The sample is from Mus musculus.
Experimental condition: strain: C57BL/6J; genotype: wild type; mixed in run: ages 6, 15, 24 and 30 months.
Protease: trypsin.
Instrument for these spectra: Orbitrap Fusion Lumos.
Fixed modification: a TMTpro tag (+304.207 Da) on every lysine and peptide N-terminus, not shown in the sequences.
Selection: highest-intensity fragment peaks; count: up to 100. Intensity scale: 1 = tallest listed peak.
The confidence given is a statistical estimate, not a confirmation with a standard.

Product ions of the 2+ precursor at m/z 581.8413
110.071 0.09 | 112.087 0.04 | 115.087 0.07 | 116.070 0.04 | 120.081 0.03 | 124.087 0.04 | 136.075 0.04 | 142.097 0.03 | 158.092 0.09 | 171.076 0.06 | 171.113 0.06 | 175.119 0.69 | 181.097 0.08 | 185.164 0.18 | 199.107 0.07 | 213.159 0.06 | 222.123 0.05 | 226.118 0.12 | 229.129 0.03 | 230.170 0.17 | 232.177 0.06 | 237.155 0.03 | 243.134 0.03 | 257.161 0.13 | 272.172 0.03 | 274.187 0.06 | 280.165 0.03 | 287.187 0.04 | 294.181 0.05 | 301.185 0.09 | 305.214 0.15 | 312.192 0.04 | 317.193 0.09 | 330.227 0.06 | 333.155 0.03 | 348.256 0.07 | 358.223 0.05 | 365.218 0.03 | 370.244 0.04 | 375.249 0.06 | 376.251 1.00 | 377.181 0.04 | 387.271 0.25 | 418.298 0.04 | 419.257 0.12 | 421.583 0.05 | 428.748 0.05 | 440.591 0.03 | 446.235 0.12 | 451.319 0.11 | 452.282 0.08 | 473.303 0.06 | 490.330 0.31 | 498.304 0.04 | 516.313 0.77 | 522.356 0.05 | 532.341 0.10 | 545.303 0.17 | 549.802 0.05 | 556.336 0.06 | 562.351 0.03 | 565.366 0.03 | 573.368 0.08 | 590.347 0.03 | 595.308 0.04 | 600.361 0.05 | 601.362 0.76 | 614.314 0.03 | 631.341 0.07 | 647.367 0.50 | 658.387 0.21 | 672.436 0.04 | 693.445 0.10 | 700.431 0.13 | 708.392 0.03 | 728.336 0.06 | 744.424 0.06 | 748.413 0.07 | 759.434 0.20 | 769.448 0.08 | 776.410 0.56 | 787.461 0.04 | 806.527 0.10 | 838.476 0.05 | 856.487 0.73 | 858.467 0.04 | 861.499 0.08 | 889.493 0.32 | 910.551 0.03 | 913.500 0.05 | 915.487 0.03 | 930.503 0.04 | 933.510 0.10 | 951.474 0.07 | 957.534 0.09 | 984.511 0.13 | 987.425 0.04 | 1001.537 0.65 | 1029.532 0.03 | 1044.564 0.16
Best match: NLDELVR, 0.99
Modified residues: only the fixed ones; Bonds covered: 6 of 6; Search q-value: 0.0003; Organism: Mus musculus; Neutral mass: 1161.668 Da
Explained peaks: 112.087 = immonium R-NH3, 158.092 = y1-NH3, 175.119 = y1, 257.161 = y2-NH3, 274.187 = y2, 305.214 = cleaved tag, 370.244 = y3-NH3, 387.271 = y3, 419.257 = b1, 498.304 = y4-H2O, 516.313 = y4, 532.341 = b2, 614.314 = y5-NH3, 631.341 = y5, 647.367 = b3, 744.424 = y6, 748.413 = a4, 776.410 = b4, 861.499 = a5, 889.493 = b5